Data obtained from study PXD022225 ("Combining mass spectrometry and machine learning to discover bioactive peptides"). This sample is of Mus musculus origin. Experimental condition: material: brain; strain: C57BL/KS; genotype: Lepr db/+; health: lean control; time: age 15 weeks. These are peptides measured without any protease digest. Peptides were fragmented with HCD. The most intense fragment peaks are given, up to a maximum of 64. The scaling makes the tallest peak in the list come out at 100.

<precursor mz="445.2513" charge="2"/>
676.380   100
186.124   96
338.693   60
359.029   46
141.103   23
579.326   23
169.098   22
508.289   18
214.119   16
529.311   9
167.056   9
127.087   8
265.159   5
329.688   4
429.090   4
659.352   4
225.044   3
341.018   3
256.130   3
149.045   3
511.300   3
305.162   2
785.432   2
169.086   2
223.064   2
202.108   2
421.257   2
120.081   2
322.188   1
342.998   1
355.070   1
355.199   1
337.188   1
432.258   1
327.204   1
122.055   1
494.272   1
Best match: NVPASVRF
How sure: 0.99
PTMs: none; Share of listed intensity explained: 79%; Bonds covered: 5 of 7; Source protein: Cytochrome b-c1 complex subunit Rieske, mitochondrial (Uqcrfs1, Q9CR68); Precursor neutral mass: 888.488 Da
Explained peaks: y2 = 322.188 | y3 = 421.257 | y4 = 508.289 | y5 = 579.326 | y6 = 676.380 | y6 2+ = 338.693 | b2 = 214.119 | y2-NH3 = 305.162 | y6-NH3 = 659.352 | y6-H2O 2+ = 329.688 | a2 = 186.124 | int(PA-CO) = 141.103 | int(PA) = 169.098 | int(PAS) = 256.130 | int(VPAS) = 355.199 | int(PASVR) = 511.300 | imm(F) = 120.081